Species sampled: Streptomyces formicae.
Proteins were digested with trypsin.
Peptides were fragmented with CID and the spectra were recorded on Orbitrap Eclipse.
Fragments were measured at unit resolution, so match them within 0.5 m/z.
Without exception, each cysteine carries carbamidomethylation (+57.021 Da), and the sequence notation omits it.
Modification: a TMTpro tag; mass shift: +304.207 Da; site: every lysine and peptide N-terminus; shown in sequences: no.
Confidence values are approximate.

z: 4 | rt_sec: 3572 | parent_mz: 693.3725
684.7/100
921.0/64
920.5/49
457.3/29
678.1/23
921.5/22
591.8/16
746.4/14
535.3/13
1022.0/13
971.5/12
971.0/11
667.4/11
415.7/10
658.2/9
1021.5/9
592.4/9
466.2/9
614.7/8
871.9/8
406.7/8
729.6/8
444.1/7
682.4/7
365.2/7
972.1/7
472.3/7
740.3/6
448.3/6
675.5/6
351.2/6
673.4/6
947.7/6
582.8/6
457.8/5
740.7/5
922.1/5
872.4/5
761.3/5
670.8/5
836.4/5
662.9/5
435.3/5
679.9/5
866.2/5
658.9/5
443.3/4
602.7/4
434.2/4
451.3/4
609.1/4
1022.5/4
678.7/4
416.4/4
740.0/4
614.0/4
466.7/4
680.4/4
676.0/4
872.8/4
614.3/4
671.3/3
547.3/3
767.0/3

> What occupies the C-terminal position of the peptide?
R (arginine).

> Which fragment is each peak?
472.3 y4; 947.7 y9; 871.9 y17^2; 920.5 y18^2; 971.0 y19^2; 1022.0 y20^2; 746.4 y22^3; 535.3 b2; 592.4 b3; 415.7 b5^2; 466.2 b6^2

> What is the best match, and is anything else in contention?
  TEGHTTPATLAARPDATSTDALLR	99%

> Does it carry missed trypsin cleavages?
No missed sites.

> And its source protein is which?
Siderophore biosynthesis non-ribosomal peptide synthetase modules (KY5_3423, A0A291Q9R1), residues 208 to 231.

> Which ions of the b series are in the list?
b2, b3, b5 and b6.

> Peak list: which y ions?
y4, y9, y17, y18, y19, y20 and y22.